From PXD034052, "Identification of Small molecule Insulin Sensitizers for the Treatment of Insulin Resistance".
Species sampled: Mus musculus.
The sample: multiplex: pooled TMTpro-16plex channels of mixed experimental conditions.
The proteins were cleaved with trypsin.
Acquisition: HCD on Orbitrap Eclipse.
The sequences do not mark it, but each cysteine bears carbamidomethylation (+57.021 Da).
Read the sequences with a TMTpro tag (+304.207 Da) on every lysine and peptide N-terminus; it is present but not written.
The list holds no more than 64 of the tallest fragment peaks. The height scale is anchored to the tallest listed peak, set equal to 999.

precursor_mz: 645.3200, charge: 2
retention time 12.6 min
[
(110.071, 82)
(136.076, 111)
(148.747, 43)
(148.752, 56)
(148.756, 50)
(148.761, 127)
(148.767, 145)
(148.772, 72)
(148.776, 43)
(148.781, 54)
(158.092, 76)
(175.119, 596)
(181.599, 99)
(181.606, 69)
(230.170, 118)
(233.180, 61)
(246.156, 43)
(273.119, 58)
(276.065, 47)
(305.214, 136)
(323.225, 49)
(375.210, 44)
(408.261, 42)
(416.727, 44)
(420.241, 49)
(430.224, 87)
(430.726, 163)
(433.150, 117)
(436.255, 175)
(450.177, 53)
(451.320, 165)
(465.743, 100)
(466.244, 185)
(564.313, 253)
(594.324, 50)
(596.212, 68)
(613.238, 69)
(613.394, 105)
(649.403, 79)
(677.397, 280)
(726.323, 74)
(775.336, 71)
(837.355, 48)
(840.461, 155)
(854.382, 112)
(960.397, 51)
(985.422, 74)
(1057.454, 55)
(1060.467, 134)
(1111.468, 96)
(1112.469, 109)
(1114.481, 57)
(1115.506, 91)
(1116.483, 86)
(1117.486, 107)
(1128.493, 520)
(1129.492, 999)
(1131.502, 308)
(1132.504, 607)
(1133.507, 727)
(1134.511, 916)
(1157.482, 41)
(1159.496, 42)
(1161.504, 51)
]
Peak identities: y1 = 175.119, b3 = 677.397, b2 = 564.313, b1 = 436.255, b4 = 840.461, whole tag = 305.214, y3-NH3 = 433.150, y6 = 854.382, Y immonium = 136.076, a3 = 649.403, y1-NH3 = 158.092, y5 = 726.323, y4 = 613.238, y4-NH3 = 596.212, y2-NH3 = 273.119, y3 = 450.177, y6-NH3 = 837.355, a1 = 408.261
Proposed peptides: {"MQLYCDR": "secure, 99%"}
Matched intensity: 26%; Bond coverage: 5 of 6; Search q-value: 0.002; Taxon: Mus musculus; Measured neutral mass: 1288.625 Da; Termini: one end was not made by the enzyme; Order not shown by the fragments: C5-D6